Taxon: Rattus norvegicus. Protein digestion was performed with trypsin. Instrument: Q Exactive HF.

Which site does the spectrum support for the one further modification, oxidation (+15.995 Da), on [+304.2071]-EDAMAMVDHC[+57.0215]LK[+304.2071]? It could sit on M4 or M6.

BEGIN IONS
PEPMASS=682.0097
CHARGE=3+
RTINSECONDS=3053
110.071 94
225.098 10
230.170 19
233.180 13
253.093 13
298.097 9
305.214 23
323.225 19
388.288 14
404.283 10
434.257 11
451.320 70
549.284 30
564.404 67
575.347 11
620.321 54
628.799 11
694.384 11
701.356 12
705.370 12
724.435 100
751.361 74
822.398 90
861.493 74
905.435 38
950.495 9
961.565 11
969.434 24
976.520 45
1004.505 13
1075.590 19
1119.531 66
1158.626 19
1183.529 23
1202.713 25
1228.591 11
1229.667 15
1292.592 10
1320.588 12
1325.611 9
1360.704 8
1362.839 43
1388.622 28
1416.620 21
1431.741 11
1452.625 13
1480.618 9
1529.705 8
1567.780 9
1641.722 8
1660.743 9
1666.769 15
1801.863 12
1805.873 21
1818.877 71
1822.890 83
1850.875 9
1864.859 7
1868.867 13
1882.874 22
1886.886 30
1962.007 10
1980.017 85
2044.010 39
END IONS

The modification must be on M6, not on M4, to fit b(4)+ at 751.361 and b(5)+ at 822.398. The modified site is M6, giving [+304.2071]-EDAMAM[+15.9949]VDHC[+57.0215]LK[+304.2071].

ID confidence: almost certain, 99%
Interpreted peaks: 451.320 -> y(1)+, 564.404 -> y(2)+, 724.435 -> y(3)+, 861.493 -> y(4)+, 976.520 -> y(5)+, 1075.590 -> y(6)+, 434.257 -> b(1)+, 549.284 -> b(2)+, 620.321 -> b(3)+, 751.361 -> b(4)+, 822.398 -> b(5)+, 969.434 -> b(6)+, 1183.529 -> b(8)+, 1320.588 -> b(9)+, 1480.618 -> b(10)+, 1158.626 -> y(7)-CH4SO+, 1229.667 -> y(8)-CH4SO+, 1360.704 -> y(9)-CH4SO+, 1431.741 -> y(10)-CH4SO+, 905.435 -> b(6)-CH4SO+, 1004.505 -> b(7)-CH4SO+, 1119.531 -> b(8)-CH4SO+, 1416.620 -> b(10)-CH4SO+, 1529.705 -> b(11)-CH4SO+, 1292.592 -> a(9)+, 1452.625 -> a(10)+, 2044.010 -> prec+, 225.098 -> DH-CO internal, 253.093 -> DH internal, 298.097 -> HC[+57.0215] internal, 110.071 -> imm(H), 305.214 -> intact tag